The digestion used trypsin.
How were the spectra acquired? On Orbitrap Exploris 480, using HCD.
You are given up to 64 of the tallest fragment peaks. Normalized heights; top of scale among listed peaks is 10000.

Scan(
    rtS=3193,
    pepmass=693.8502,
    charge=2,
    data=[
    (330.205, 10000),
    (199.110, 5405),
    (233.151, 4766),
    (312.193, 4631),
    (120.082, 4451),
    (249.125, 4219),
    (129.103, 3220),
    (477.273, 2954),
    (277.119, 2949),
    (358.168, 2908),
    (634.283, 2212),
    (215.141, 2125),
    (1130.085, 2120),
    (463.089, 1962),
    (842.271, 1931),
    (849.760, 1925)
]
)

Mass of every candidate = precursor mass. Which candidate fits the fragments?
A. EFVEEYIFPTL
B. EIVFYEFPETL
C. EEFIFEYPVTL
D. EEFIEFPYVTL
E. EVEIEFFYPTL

A, namely EFVEEYIFPTL. Counting the matched b and y ions gives 5 for A, 1 for B, 1 for C, 1 for D and 2 for E.

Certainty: 0.99
Assignments: y3 = 330.21; internal PT = 199.11; y2 = 233.15; y3-H2O = 312.19; imm. F = 120.08; a2 = 249.13; y4 = 477.27; b2 = 277.12; b5 = 634.28; y2-H2O = 215.14